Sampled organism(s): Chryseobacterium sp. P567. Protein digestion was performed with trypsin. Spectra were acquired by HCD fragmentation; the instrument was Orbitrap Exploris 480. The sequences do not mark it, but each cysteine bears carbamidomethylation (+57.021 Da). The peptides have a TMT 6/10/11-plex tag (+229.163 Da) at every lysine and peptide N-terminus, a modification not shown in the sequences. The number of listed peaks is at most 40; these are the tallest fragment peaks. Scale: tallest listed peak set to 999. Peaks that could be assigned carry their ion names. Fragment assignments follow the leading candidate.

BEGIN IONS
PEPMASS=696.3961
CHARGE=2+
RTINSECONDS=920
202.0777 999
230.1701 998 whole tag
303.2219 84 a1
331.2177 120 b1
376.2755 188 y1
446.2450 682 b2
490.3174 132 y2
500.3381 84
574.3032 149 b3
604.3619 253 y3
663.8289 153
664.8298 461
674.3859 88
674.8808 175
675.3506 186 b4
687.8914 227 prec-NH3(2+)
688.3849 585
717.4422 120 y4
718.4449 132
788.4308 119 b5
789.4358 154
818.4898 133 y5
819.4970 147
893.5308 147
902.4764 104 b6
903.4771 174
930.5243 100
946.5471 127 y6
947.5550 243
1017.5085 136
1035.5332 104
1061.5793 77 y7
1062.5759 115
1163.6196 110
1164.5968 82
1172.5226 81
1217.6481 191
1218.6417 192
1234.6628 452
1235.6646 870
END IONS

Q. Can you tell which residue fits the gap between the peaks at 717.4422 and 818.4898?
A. The spacing of 101.0476 matches threonine (T), whose residue mass is 101.0477.

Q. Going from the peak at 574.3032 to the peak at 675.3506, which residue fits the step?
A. Gap 101.0474: threonine (T), residue mass 101.0477.

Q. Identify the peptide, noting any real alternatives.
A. TDQTINNK
Estimated confidence: 99%

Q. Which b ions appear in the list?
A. b1, b2, b3, b4, b5 and b6.

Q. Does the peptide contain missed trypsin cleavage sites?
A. The peptide contains none.

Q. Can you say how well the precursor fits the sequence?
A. Calc. m/z 696.3984, error -3.3 ppm.

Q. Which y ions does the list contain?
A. y1, y2, y3, y4, y5, y6 and y7.